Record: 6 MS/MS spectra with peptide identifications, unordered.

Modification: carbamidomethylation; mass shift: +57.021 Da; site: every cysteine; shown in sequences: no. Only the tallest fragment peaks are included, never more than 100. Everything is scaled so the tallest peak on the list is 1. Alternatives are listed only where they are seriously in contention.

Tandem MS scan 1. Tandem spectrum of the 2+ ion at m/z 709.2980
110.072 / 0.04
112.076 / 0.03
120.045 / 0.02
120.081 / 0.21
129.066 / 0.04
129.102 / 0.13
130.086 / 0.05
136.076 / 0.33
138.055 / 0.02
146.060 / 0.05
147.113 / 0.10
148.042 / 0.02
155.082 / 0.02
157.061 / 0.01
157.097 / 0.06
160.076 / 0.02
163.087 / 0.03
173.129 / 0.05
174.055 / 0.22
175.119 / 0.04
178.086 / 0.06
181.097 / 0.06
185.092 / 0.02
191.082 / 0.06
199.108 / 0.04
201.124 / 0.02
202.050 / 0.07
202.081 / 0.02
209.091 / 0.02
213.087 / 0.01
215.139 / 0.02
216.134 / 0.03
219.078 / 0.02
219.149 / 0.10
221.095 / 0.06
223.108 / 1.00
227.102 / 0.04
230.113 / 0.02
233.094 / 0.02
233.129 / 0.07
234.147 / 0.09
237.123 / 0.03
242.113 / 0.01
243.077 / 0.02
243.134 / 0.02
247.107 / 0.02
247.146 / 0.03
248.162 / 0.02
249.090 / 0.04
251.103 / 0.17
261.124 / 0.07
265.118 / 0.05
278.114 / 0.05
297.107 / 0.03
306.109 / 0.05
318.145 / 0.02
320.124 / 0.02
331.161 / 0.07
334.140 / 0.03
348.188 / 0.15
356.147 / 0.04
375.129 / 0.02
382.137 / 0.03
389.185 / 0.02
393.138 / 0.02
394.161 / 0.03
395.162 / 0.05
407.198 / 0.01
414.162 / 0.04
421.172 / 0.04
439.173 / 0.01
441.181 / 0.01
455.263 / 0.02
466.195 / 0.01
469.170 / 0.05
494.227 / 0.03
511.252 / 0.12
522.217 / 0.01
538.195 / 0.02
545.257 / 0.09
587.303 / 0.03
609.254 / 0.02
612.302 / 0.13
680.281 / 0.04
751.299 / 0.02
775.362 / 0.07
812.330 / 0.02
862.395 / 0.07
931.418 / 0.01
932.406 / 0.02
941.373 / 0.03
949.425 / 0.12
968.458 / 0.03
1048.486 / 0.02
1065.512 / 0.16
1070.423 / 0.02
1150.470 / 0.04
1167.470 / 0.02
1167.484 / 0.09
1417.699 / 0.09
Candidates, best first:
- SYW[Dioxidation]SSYTYNSK (0.90)
Molecular formula: C64H84N14O23
Matched intensity: 52%
Measured neutral mass: 1416.581 Da
Peak labels:
ion	m/z
y1	147.113
y2	234.147
y3	348.188
y4	511.252
y5	612.302
y6	775.362
y7	862.395
y8	949.425
b2	251.103
b3	469.170
y1-H2O	129.102
y1-NH3	130.086
y2-H2O	216.134
y3-NH3	331.161
y4-NH3	494.227
y8-H2O	931.418
y8-NH3	932.406
y9-NH3	1150.470
b2-H2O	233.094
b4-H2O	538.195
a2	223.108
a3	441.181
internal NS	202.081
internal YT-CO	237.123
internal YT-H2O	247.107
internal YT	265.118
internal YN	278.114
internal W[Dioxidation]S	306.109
internal W[Dioxidation]SS-H2O	375.129
internal YW[Dioxidation]	382.137
internal W[Dioxidation]SS	393.138
internal TYNS	466.195
imm. Y	136.076

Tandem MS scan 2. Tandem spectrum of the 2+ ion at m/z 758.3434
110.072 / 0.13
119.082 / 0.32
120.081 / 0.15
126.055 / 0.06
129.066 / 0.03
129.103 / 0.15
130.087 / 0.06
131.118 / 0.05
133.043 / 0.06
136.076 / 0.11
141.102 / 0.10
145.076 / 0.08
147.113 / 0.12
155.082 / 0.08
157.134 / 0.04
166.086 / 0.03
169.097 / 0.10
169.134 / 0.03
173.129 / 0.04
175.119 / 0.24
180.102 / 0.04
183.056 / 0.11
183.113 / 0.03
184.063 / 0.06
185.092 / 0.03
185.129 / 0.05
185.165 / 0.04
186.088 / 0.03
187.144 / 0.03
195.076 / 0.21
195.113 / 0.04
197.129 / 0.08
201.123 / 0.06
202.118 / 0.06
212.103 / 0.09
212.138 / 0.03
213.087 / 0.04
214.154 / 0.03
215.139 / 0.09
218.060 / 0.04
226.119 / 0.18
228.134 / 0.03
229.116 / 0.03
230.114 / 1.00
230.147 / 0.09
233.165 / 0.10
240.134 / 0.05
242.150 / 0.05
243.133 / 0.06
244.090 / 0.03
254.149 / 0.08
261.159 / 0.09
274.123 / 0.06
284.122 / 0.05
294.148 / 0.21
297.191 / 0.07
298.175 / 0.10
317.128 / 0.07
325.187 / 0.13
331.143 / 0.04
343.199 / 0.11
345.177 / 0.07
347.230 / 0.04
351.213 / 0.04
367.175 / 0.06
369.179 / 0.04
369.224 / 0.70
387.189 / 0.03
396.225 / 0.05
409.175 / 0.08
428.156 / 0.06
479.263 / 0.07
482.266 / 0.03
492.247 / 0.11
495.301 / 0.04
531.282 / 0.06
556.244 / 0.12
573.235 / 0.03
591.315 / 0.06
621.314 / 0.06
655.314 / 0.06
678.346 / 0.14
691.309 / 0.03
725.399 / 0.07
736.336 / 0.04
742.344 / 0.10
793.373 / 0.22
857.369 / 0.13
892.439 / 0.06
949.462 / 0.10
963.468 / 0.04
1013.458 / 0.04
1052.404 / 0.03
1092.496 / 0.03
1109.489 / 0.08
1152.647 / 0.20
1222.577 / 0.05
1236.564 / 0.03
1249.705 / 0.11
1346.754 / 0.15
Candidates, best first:
- TQICGVN[Deamidated]SVFDM[Oxidation]K (0.99)
Molecular formula: C63H102N16O23S2
Matched intensity: 40%
Measured neutral mass: 1514.672 Da
Peak labels:
ion	m/z
y1	147.113
y2	294.148
y3	409.175
y4	556.244
y5	655.314
y6	742.344
y7	857.369
y9	1013.458
b2	230.114
b3	343.199
y1-H2O	129.103
y1-NH3	130.087
y3-CH4SO	345.177
y4-CH4SO	492.247
y5-CH4SO	591.315
y6-CH4SO	678.346
y7-CH4SO	793.373
y8-CH4SO	892.439
y9-CH4SO	949.462
y10-CH4SO	1109.489
y11-CH4SO	1222.577
b2-H2O	212.103
b2-NH3	213.087
b3-H2O	325.187
a2	202.118
internal CGV	317.128
internal ICG	331.143
imm. F	120.081
imm. C(cam)	133.043

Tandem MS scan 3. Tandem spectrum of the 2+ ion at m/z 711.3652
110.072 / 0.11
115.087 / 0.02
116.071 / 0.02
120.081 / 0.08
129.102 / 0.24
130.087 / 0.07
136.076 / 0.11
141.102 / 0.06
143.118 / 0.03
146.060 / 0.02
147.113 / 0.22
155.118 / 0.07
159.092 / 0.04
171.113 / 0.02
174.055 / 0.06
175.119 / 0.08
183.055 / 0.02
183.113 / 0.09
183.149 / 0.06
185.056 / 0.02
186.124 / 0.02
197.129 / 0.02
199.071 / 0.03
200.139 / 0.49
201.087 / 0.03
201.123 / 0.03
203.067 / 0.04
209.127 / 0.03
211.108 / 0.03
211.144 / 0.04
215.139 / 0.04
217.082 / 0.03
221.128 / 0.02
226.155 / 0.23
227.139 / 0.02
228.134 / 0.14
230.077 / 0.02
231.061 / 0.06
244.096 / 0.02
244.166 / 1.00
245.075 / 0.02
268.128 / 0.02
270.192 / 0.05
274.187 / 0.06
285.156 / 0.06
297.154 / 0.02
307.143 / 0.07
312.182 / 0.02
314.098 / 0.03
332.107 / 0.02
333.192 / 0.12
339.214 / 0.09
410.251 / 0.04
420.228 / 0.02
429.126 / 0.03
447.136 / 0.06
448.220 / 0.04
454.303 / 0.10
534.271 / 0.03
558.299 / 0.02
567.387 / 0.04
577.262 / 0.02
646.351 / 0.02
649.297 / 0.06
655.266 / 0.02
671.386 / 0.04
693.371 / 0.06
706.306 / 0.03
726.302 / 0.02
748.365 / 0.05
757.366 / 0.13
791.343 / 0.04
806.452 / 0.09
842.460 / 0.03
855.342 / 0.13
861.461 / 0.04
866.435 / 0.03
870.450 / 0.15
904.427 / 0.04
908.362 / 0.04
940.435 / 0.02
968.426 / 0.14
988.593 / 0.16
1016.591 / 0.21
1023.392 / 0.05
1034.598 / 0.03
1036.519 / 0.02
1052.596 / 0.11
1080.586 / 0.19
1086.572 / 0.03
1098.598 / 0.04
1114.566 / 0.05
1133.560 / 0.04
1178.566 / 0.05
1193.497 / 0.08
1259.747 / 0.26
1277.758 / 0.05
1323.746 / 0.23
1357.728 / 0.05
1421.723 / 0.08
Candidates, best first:
- RLS[Phospho]AM[Oxidation]AELPLPK (0.98)
Molecular formula: C59H105N16O20PS
Matched intensity: 41%
Measured neutral mass: 1420.716 Da
Peak labels:
ion	m/z
y1	147.113
y2	244.166
y4	454.303
y5	567.387
b2	270.192
b5	655.266
b6	726.302
b7	855.342
b8	968.426
b10	1178.566
y1-H2O	129.102
y1-NH3	130.087
y2-H2O	226.155
y2-NH3	227.139
b3-H3PO4	339.214
b4-H3PO4	410.251
b7-H3PO4	757.366
b7-CH4SO	791.343
b8-H3PO4	870.450
b8-CH4SO	904.427
b10-H3PO4	1080.586
b10-CH4SO	1114.566
a8	940.435
parent	1421.723

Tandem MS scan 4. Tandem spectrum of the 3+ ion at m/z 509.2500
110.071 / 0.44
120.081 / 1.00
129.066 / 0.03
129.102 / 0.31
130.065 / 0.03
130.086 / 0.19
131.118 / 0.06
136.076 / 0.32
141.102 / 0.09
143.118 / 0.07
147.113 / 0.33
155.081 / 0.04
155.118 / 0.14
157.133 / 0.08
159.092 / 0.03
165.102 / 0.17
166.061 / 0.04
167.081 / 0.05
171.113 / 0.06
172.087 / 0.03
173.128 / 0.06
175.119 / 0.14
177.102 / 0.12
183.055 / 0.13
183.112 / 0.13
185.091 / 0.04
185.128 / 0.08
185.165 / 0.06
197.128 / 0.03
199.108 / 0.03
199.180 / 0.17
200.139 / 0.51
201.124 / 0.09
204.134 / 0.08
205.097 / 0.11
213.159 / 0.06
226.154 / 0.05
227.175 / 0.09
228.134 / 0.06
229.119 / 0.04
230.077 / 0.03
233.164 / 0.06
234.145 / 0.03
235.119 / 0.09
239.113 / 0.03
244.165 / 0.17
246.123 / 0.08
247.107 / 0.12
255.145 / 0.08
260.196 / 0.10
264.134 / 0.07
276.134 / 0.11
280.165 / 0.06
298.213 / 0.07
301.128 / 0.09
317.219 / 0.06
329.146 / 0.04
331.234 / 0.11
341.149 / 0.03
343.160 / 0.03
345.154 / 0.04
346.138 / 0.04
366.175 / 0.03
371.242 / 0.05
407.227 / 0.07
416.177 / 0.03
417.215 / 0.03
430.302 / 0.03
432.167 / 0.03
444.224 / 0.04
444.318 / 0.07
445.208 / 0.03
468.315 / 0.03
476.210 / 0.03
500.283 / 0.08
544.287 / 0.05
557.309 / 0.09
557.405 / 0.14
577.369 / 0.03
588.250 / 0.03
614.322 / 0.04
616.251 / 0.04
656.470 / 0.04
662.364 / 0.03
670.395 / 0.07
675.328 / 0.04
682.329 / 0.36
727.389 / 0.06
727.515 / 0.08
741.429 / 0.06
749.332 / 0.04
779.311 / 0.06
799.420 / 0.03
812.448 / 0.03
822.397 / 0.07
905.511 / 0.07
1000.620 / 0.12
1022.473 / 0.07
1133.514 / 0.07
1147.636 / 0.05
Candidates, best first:
- NIFQAEFMHYPK selected as M+1 (0.99)
Molecular formula: C72H101N17O18S
Matched intensity: 42%
Measured neutral mass: 1524.728 Da (M+1 peak)
Peak labels:
ion	m/z
y1	147.113
y2	244.165
y3	407.227
y4	544.287
y5	675.328
y6	822.397
y8	1022.473
b2	228.134
y1-H2O	129.102
y1-NH3	130.086
y2-H2O	226.154
y4-NH3++	264.134
y9-NH3	1133.514
a2	200.139
internal QAE	329.146
internal FMH	416.177
internal MHY	432.167
internal FQAE	476.210
imm. H	110.071
imm. F	120.081
imm. Y	136.076

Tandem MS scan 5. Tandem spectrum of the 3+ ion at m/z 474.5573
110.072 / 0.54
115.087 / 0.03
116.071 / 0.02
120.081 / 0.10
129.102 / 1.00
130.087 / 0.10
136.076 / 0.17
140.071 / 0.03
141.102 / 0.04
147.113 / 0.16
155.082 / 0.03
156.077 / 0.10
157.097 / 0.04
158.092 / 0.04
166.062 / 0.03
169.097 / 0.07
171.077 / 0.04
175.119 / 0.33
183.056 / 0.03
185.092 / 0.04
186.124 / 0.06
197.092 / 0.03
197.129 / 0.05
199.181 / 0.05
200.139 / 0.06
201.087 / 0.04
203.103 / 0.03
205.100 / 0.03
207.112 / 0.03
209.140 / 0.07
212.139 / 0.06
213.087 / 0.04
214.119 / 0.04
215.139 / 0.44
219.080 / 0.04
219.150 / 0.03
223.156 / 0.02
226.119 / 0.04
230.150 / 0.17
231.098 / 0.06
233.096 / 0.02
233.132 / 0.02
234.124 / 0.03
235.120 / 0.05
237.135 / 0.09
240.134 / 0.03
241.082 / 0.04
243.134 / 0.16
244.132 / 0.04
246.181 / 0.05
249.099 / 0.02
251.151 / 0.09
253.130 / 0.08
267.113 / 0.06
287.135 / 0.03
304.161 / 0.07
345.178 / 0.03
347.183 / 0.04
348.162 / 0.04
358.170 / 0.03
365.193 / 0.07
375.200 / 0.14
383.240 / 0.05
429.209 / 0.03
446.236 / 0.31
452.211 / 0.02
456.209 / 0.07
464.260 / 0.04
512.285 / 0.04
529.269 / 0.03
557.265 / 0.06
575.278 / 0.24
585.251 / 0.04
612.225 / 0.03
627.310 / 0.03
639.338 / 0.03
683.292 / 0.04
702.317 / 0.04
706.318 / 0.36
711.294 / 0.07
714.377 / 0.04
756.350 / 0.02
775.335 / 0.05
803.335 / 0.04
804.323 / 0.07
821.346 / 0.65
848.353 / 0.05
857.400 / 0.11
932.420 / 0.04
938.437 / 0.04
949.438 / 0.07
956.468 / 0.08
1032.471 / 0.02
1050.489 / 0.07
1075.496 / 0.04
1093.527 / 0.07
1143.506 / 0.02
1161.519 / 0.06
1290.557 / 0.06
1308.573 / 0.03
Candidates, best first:
- LEETKN[Deamidated]MEAAER (0.99)
Molecular formula: C57H96N16O24S
Matched intensity: 39%
Measured neutral mass: 1420.650 Da
Peak labels:
ion	m/z
y1	175.119
y2	304.161
y3	375.200
y4	446.236
y5	575.278
y6	706.318
y7	821.346
y8	949.438
y9	1050.489
y11	1308.573
b2	243.134
y1-NH3	158.092
y2-NH3	287.135
y3-NH3	358.170
y4-NH3	429.209
y5-H2O	557.265
y7-H2O	803.335
y7-NH3	804.323
y8-NH3	932.420
y9-H2O	1032.471
y10-H2O	1161.519
y11-H2O	1290.557
a2	215.139
internal TKN[Deamidated]	345.178

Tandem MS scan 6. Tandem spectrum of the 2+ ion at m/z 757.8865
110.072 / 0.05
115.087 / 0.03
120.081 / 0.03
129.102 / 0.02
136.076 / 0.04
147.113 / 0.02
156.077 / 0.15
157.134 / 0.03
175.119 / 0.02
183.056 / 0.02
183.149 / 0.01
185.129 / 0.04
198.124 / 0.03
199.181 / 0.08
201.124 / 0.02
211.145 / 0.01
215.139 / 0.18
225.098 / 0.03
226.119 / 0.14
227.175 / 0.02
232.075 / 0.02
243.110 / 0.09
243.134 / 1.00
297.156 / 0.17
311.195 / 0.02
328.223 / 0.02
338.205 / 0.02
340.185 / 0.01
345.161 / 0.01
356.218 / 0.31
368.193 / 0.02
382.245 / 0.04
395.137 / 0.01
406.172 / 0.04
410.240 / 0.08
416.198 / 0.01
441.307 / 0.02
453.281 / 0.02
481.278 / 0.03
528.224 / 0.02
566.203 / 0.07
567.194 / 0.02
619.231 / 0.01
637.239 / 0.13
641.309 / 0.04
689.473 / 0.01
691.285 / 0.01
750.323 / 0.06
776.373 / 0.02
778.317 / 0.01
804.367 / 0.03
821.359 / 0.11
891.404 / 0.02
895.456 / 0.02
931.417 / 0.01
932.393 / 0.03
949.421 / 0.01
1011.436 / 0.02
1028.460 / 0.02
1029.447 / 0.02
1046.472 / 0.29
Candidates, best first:
- LEIIPQAIACYSH (0.99)
Molecular formula: C68H107N17O20S
Matched intensity: 88%
Measured neutral mass: 1513.758 Da
Termini: one end was not made by the enzyme
Peak labels:
ion	m/z
y1	156.077
y2	243.110
y3	406.172
y4	566.203
y5	637.239
y6	750.323
y7	821.359
y8	949.421
y9	1046.472
b2	243.134
b3	356.218
y2-H2O	225.098
y5-H2O	619.231
y8-H2O	931.417
y8-NH3	932.393
y9-H2O	1028.460
y9-NH3	1029.447
b3-H2O	338.205
a2	215.139
a3	328.223
internal AI-CO	157.134
internal IP-CO	183.149
internal AI	185.129
internal PQ-CO	198.124
internal II-CO	199.181
internal IP	211.145
internal PQ	226.119
internal II	227.175
internal AC	232.075
internal PQA	297.156
internal IAC	345.161
internal ACY	395.137
internal IPQA	410.240
internal AIAC	416.198
internal PQAIA	481.278
internal PQAIAC	641.309
imm. H	110.072
imm. Y	136.076

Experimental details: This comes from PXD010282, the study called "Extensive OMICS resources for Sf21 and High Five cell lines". Species listed for the study: Spodoptera frugiperda and Trichoplusia ni. The digest was prepared with trypsin. Where isotope peaks gave a fragment's charge, it was converted to its singly charged m/z.